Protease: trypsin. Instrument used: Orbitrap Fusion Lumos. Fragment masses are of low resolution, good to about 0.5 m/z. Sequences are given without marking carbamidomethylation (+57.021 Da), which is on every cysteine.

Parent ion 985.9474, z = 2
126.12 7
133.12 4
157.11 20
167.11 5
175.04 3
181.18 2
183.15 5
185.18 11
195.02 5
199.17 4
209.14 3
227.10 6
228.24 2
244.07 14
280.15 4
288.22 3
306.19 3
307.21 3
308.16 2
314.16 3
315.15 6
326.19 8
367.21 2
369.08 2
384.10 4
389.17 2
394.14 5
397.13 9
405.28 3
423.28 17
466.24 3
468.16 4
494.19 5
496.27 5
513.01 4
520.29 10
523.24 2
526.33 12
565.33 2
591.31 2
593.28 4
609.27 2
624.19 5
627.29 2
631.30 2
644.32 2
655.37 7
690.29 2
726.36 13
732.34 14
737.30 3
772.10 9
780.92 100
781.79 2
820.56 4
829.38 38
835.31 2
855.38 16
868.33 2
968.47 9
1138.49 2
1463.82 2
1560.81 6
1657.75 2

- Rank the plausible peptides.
  * DQASEIQVTMMLTESCK (confident, 99%)

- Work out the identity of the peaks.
  b(2)-NH3 227.10 | b(2) 244.07 | b(3) 315.15 | b(4)-H2O 384.10 | y(3) 394.14 | y(4) 523.24 | y(5) 624.19 | b(6)-NH3 627.29 | b(6) 644.32 | y(6) 737.30 | y(14)^2+ 829.38 | y(15)-H2O^2+ 855.38 | y(7) 868.33 | b(14)-NH3 1560.81